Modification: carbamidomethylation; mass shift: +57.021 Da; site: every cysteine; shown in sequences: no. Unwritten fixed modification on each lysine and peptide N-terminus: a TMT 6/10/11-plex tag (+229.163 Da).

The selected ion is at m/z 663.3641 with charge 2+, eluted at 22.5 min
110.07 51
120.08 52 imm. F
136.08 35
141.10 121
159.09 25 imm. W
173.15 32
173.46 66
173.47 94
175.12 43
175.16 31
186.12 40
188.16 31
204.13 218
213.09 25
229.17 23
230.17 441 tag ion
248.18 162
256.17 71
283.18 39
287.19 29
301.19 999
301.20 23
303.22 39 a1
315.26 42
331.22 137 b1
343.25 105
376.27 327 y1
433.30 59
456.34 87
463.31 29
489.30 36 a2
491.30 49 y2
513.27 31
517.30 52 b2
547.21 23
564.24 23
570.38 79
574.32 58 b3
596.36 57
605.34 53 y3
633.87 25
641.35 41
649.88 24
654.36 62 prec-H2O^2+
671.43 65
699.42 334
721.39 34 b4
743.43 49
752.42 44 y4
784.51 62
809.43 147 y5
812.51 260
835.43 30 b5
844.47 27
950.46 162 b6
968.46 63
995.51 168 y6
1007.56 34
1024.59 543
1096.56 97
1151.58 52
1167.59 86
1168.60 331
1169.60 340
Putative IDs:
  TWGFNDK	very high, 99%
PTMs: only the fixed ones
Molecular formula: C56[13C]8H94N12[15N]2O16
Explained intensity: 27%
Bonds covered: 6 of 6
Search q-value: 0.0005
Source protein: Mannan endo-1,4-beta-mannosidase A (CTHT_0000550, G0RYT9)
Position in protein: 85-91
Organism: Chaetomium thermophilum
Measured neutral mass: 1324.714 Da
Residues the ladder does not order: none

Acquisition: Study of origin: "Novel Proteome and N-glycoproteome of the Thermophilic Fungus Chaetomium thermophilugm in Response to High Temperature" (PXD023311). Material from Thermochaetoides thermophila was analysed. Sample conditions: strain: CGMCC 3.17990; material: mycelium; medium: CCM medium; time: 3 days growth; temperature: 30, 50 and 55 °C mixed in one TMT set; fraction: 11. Peptides were generated by digestion with trypsin. The peptide ions were fragmented by HCD; the mass spectrometer was Q Exactive Plus.